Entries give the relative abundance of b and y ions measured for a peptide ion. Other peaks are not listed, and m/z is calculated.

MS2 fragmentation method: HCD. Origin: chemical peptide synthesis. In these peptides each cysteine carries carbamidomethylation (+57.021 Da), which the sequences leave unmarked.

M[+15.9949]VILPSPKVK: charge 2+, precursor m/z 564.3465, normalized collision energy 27
m=147.113;h=56 (y1)
m=246.181;h=44 (y2)
m=247.111;h=414 (b2)
m=328.211;h=19 (y6++)
m=360.195;h=715 (b3)
m=384.753;h=9 (y7++)
m=441.295;h=15 (y8++)
m=471.329;h=82 (y4)
m=473.279;h=147 (b4)
m=490.829;h=4 (y9++)
m=491.294;h=12 (b9++)
m=558.361;h=34 (y5)
m=570.332;h=3 (b5)
m=655.414;h=999 (y6)
m=657.364;h=8 (b6)
m=768.498;h=536 (y7)
m=881.582;h=600 (y8)
m=980.650;h=33 (y9)
m=981.580;h=30 (b9)

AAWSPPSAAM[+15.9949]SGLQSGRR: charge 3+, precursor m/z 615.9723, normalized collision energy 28
m=143.081;h=28 (b2)
m=175.119;h=17 (y1)
m=329.161;h=72 (b3)
m=416.193;h=76 (b4)
m=504.256;h=4 (y9++)
m=513.246;h=6 (b5)
m=539.775;h=9 (y10++)
m=575.293;h=9 (y11++)
m=610.298;h=39 (b6)
m=618.809;h=27 (y12++)
m=667.336;h=217 (y13++)
m=715.862;h=999 (y14++)
m=759.378;h=593 (y15++)
m=852.418;h=133 (y16++)
m=887.936;h=3 (y17++)

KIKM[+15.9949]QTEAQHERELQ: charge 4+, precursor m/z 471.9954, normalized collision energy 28
m=147.076;h=726 (y1)
m=242.186;h=77 (b2)
m=260.160;h=60 (y2)
m=404.545;h=77 (b10+++)
m=406.206;h=253 (y6++)
m=438.236;h=74 (b7++)
m=447.559;h=109 (b11+++)
m=473.755;h=96 (b8++)
m=505.754;h=175 (y8++)
m=537.784;h=117 (b9++)
m=542.607;h=428 (b13+++)
m=545.304;h=220 (y4)
m=548.598;h=575 (y13+++)
m=570.276;h=273 (y9++)
m=580.302;h=845 (b14+++)
m=586.293;h=999 (y14+++)
m=620.799;h=233 (y10++)
m=674.347;h=338 (y5)
m=758.346;h=135 (y12++)
m=811.406;h=111 (y6)
m=813.407;h=63 (b13++)

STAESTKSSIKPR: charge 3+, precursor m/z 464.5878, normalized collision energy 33
m=175.119;h=47 (y1)
m=189.087;h=224 (b2)
m=260.124;h=15 (b3)
m=272.172;h=179 (y2)
m=300.695;h=11 (y5++)
m=344.211;h=42 (y6++)
m=389.167;h=16 (b4)
m=400.267;h=116 (y3)
m=408.259;h=98 (y7++)
m=458.782;h=113 (y8++)
m=502.298;h=428 (y9++)
m=513.351;h=56 (y4)
m=566.820;h=435 (y10++)
m=600.383;h=155 (y5)
m=602.338;h=999 (y11++)
m=652.862;h=80 (y12++)
m=687.415;h=392 (y6)
m=815.510;h=91 (y7)
m=916.557;h=35 (y8)
m=1003.589;h=55 (y9)

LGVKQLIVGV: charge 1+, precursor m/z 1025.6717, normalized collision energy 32
m=270.181;h=60 (b3)
m=398.276;h=99 (b4)
m=526.335;h=659 (b5)
m=639.419;h=999 (b6)
m=752.503;h=818 (b7)
m=756.498;h=75 (y7)
m=851.571;h=706 (b8)
m=908.593;h=122 (b9)

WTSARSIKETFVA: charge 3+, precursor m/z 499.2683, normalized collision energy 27
m=189.123;h=216 (y2)
m=288.134;h=205 (b2)
m=437.239;h=37 (y4)
m=530.283;h=59 (b9++)
m=561.319;h=74 (y10++)
m=580.807;h=90 (b10++)
m=602.305;h=32 (b5)
m=604.835;h=505 (y11++)
m=654.341;h=452 (b11++)
m=655.359;h=999 (y12++)
m=703.875;h=159 (b12++)
m=802.421;h=130 (b7)

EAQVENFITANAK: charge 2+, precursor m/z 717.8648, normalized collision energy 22
m=147.113;h=48 (y1)
m=201.087;h=48 (b2)
m=218.150;h=120 (y2)
m=329.146;h=483 (b3)
m=332.193;h=234 (y3)
m=403.230;h=209 (y4)
m=428.214;h=253 (b4)
m=504.278;h=581 (y5)
m=553.796;h=35 (y10++)
m=557.257;h=147 (b5)
m=617.362;h=379 (y6)
m=617.825;h=454 (y11++)
m=671.299;h=39 (b6)
m=764.430;h=277 (y7)
m=818.368;h=89 (b7)
m=878.473;h=597 (y8)
m=931.452;h=96 (b8)
m=1007.516;h=999 (y9)
m=1032.500;h=29 (b9)
m=1103.537;h=23 (b10)
m=1106.584;h=574 (y10)
m=1217.580;h=29 (b11)
m=1234.643;h=47 (y11)
m=1288.617;h=19 (b12)

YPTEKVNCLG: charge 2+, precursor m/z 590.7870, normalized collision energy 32
m=189.123;h=214 (y2)
m=261.123;h=343 (b2)
m=349.154;h=146 (y3)
m=362.171;h=72 (b3)
m=416.714;h=37 (b7++)
m=491.214;h=120 (b4)
m=496.729;h=224 (b8++)
m=509.255;h=999 (y9++)
m=553.271;h=58 (b9++)
m=619.309;h=93 (b5)
m=690.360;h=263 (y6)
m=718.377;h=94 (b6)
m=819.403;h=277 (y7)
m=832.420;h=122 (b7)
m=920.451;h=917 (y8)
m=992.451;h=230 (b8)
m=1017.503;h=350 (y9)

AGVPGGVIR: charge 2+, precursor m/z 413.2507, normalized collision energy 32
m=129.066;h=29 (b2)
m=175.119;h=87 (y1)
m=228.134;h=43 (b3)
m=288.203;h=27 (y2)
m=299.687;h=934 (y6++)
m=325.187;h=2 (b4)
m=349.221;h=4 (y7++)
m=387.271;h=10 (y3)
m=444.293;h=131 (y4)
m=501.314;h=669 (y5)
m=598.367;h=999 (y6)
m=697.436;h=6 (y7)
m=754.457;h=13 (y8)